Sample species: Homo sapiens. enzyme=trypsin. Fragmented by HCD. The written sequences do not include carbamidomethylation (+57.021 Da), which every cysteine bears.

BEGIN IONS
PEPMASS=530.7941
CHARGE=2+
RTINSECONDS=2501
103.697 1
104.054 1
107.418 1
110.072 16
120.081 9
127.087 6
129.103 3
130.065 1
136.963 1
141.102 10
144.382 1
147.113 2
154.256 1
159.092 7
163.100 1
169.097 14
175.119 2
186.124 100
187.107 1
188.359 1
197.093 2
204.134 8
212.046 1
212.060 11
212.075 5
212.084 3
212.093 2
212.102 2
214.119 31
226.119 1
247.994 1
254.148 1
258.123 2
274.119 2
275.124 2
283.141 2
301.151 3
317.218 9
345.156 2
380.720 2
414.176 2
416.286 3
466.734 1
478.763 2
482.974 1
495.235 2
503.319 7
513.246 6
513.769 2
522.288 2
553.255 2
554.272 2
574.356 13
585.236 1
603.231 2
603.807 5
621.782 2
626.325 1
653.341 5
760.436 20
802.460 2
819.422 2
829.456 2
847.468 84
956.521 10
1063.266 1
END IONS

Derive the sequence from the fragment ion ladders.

Precursor m/z = 530.7941, charge = 2+, neutral mass = 1059.574 Da.

y ladder, read from the C-terminal end, beginning with water plus a proton (19.018):
y1 147.113: +128.095 = K
y2 204.134: +57.021 = G
y3 317.218: +113.084 = L/I
y4 416.286: +99.068 = V
y5 503.319: +87.033 = S
y6 574.356: +71.037 = A
y7 760.436: +186.080 = W
y8 847.468: +87.032 = S
MH+ - last y ion: 213.11 = a gap that may be G + R, or N + V (this step gives no order)

With a proton (1.007) as the starting point, the b ladder from the N-terminus reads:
b2 214.119: +213.112 = a gap that may be G + R, or N + V (this step gives no order)
b3 301.151: +87.032 = S

Together the steps give [213.112 Da]SWASVLGK, with each open stretch written as its mass. Each L may be isoleucine.

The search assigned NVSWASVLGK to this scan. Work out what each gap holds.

NV accounts for the 213.112 gap (calc. 213.111).
Total: 1059.571 Da calculated, 1059.574 Da from the precursor.

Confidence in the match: 99%
Ion assignments: 147.113: y1 | 204.134: y2 | 317.218: y3 | 416.286: y4 | 503.319: y5 | 574.356: y6 | 760.436: y7 | 380.720: y7 2+ | 847.468: y8 | 214.119: b2 | 301.151: b3 | 129.103: y1-H2O | 187.107: y2-NH3 | 829.456: y8-H2O | 197.093: b2-NH3 | 283.141: b3-H2O | 186.124: a2 | 258.123: int WA | 274.119: int SW | 345.156: int SWA | 159.092: imm. W